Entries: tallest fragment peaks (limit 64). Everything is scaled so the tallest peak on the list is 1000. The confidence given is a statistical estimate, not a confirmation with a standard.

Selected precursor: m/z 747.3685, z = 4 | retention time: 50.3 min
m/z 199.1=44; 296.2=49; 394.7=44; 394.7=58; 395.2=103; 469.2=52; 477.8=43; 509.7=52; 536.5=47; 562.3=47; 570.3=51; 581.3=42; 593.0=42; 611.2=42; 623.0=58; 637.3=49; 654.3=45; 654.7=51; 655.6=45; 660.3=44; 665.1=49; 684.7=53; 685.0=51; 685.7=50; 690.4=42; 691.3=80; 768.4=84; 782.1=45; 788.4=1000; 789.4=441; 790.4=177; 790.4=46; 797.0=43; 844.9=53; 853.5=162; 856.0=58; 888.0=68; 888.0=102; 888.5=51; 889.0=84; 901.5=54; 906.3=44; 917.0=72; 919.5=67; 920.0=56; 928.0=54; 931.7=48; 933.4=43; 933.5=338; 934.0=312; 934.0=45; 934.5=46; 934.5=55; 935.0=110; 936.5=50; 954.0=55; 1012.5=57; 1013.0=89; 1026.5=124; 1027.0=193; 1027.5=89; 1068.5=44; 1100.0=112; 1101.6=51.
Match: VAQ(deam)VIHGRWAM(ox)LGVLGC(cam)WFPEC(cam)INR
Confidence: favoured
Observed mass: 2985.445 Da
Matched peaks: 395.2 -> y6 2+, 562.3 -> y4, 690.4 -> b12 2+, 691.3 -> y5, 768.4 -> b14 2+, 788.4 -> y6, 789.4 -> y6 isotope, 853.5 -> b16 2+, 933.5 -> b17 2+, 1027.0 -> b18 2+, 1100.0 -> b19 2+, 1101.6 -> b10-H2O

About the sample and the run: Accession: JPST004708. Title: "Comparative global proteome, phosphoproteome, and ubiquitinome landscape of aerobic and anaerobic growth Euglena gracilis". Organism: Euglena gracilis. Recorded for this sample: strain: NIES-48; material: cells; treatment: anaerobic (sealed, dark, no shaking, 2 days); medium: nitrogen-free modified Cramer-Myers medium pH 3.5; extract: K-epsilon-GG ubiquitin remnant peptide enrichment; method: timsTOF HT, 60 min gradient, DDA. Peptides were generated by digestion with trypsin. Fragment masses are of low resolution, good to about 0.5 m/z.